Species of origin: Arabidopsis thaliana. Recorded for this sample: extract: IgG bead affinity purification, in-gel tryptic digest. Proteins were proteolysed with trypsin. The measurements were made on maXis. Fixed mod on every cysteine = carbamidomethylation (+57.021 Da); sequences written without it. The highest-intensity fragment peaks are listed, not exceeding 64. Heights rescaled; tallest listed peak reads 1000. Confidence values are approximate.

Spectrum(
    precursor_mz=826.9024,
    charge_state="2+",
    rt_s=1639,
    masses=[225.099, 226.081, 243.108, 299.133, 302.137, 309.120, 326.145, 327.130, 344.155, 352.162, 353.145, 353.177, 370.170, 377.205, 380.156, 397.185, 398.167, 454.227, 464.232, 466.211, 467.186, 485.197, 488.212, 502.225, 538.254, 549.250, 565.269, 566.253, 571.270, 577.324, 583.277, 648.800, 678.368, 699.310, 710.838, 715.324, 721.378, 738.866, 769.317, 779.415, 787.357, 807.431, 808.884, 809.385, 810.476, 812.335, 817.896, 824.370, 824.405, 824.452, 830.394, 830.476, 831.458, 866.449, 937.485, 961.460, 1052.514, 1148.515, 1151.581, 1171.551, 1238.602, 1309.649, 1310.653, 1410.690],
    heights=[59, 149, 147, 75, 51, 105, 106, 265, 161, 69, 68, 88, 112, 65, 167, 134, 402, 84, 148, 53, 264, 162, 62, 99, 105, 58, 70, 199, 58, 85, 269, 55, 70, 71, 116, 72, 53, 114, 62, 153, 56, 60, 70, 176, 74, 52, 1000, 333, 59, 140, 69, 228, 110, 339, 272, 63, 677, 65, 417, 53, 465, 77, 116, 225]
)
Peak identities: 377.21 = y(3) +TEK, 464.23 = y(4) +S, 577.32 = y(5) +L, 678.37 = y(6) +T, 779.42 = y(7) +T, 866.45 = y(8) +S, 937.49 = y(9) +A, 1052.51 = y(10) +D, 1151.58 = y(11) +V, 1238.60 = y(12) +S, 1309.65 = y(13) +A, 1410.69 = y(14) +T, 243.11 = b(2) +QN, 344.16 = b(3) +T, 502.23 = b(5) +AS, 787.36 = b(8) +VDA, 225.10 = b(2)-H2O, 226.08 = b(2)-NH3, 326.15 = b(3)-H2O, 327.13 = b(3)-NH3, 397.19 = b(4)-H2O, 398.17 = b(4)-NH3, 485.20 = b(5)-NH3, 583.28 = b(6)-H2O, 1171.55 = b(12)-H2O, 817.90 = p-H2O²⁺, 302.14 = int SVD, 1310.65 = y(13) M+1
Putative IDs: {"QNTASVDASTTLSTEK": "high, 99%"}
Mods: none; Calculated mass: 1651.7901 Da; Mass error: +0.1 ppm; Measured neutral mass: 1651.790 Da; Residues whose order the peaks leave open: Q1-N2, T14-K16